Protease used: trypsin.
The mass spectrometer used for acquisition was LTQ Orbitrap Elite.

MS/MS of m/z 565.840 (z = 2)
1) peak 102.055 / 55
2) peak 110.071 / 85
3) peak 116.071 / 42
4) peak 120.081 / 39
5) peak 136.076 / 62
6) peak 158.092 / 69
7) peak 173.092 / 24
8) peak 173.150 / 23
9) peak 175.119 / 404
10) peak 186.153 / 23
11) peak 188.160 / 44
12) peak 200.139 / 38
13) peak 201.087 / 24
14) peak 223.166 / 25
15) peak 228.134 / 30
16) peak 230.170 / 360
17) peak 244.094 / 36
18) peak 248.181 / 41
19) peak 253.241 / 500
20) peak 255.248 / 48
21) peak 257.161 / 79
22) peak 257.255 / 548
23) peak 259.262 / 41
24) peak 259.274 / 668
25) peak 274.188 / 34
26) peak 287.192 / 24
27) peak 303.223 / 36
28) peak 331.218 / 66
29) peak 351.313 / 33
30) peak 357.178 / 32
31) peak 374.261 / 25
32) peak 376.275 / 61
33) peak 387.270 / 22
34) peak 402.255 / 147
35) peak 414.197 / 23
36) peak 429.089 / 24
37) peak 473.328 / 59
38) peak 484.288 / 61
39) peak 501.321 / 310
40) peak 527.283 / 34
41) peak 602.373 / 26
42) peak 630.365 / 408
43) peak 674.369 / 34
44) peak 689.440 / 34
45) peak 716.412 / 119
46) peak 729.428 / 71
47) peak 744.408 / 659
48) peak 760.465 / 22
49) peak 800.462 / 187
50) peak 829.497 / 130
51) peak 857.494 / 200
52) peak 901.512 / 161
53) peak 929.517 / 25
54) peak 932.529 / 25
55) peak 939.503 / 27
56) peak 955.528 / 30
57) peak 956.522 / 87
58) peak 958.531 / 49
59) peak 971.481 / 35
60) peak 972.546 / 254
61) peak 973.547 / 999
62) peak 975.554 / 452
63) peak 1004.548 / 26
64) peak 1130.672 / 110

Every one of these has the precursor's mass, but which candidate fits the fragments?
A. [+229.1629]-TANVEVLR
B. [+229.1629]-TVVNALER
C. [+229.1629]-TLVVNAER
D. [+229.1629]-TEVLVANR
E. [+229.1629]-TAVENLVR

Best fit: E
Matched b and y ions by option: 7 for A, 3 for B, 3 for C, 3 for D and 11 for E.

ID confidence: 99%
Marked peaks: 102.055 imm. E, 158.092 y1-NH3, 175.119 y1, 230.170 cleaved tag, 257.161 y2-NH3, 274.188 y2, 303.223 a1, 331.218 b1, 357.178 ENL internal, 374.261 a2, 387.270 y3, 402.255 b2, 414.197 AVEN internal, 473.328 a3, 484.288 y4-NH3, 501.321 b3, 602.373 a4, 630.365 b4, 716.412 a5, 729.428 y6, 744.408 b5, 800.462 y7, 829.497 a6, 857.494 b6, 1130.672 precursor